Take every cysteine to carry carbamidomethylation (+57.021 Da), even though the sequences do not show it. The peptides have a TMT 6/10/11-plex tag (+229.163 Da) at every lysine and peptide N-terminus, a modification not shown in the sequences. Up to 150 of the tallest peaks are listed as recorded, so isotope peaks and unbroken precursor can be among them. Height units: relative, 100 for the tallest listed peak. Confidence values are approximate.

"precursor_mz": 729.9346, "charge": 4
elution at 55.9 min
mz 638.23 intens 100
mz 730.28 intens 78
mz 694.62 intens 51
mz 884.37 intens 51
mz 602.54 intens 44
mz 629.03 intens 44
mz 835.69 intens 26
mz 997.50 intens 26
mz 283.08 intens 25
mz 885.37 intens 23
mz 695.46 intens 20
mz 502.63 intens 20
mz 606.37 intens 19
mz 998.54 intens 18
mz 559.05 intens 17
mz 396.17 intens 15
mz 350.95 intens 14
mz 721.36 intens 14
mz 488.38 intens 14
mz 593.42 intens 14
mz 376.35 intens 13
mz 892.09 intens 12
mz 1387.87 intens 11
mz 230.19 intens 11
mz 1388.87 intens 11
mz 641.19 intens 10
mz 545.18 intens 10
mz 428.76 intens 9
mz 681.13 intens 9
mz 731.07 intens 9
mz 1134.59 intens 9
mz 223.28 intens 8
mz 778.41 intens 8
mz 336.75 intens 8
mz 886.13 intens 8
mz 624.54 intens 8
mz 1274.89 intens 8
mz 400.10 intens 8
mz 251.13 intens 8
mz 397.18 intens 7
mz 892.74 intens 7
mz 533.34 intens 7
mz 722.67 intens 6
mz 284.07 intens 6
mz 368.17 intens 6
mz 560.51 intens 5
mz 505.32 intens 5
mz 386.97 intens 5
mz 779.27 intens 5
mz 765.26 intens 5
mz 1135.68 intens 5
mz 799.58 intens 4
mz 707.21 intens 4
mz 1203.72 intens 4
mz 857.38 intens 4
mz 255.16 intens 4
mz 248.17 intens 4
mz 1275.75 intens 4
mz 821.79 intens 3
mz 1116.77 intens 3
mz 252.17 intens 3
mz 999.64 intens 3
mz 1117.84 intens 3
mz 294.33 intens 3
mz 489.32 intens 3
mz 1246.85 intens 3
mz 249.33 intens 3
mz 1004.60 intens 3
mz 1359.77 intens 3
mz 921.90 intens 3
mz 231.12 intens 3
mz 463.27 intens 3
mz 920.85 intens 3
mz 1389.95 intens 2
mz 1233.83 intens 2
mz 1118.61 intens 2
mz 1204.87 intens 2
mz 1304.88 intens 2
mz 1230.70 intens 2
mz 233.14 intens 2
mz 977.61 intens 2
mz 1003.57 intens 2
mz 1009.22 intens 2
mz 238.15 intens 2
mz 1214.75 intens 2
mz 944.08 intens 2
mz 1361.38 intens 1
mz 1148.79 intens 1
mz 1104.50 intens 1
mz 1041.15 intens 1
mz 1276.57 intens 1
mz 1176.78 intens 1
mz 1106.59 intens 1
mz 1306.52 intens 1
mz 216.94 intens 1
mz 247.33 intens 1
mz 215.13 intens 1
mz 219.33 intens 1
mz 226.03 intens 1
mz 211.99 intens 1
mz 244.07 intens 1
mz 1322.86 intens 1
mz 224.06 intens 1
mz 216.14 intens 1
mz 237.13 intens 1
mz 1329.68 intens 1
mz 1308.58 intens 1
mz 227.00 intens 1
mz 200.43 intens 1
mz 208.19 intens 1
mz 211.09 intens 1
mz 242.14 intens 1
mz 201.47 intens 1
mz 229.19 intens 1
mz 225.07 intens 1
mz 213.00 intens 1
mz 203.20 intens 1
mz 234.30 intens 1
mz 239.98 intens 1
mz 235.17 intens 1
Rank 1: KLVGFISAIPANIHIYDTEK (99%)
Monoisotopic mass: 2915.7093 Da; Precursor mass error: -0.0 ppm; Bond coverage: 18 of 19; Organism: Mus musculus
Fragment matches: 294.33 [b1++], 350.95 [b2++], 376.35 [y1], 428.76 [b4++], 502.63 [b5++], 505.32 [y2], 559.05 [b6++], 602.54 [b7++], 606.37 [y3], 624.54 [y8++], 629.03 [b8-H2O++], 638.23 [b8++], 694.62 [b9++], 721.36 [y4], 778.41 [b11++], 799.58 [b3], 835.69 [b12++], 857.38 [y13++], 884.37 [y5], 885.37 [y5 M+1], 892.09 [b13++ or y14-H2O++], 997.50 [y6], 998.54 [y6 M+1], 1116.77 [b6], 1134.59 [y7], 1135.68 [y7 M+1], 1203.72 [b7], 1204.87 [b7 M+1], 1274.89 [b8], 1275.75 [b8 M+1], 1387.87 [b9], 1388.87 [b9 M+1]

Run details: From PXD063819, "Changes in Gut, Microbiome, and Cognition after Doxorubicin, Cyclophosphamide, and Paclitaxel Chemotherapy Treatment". The sample comes from Mus musculus. Cleavage enzyme: trypsin. Spectrometer: Orbitrap Eclipse. Fragment m/z values are accurate only to about 0.5.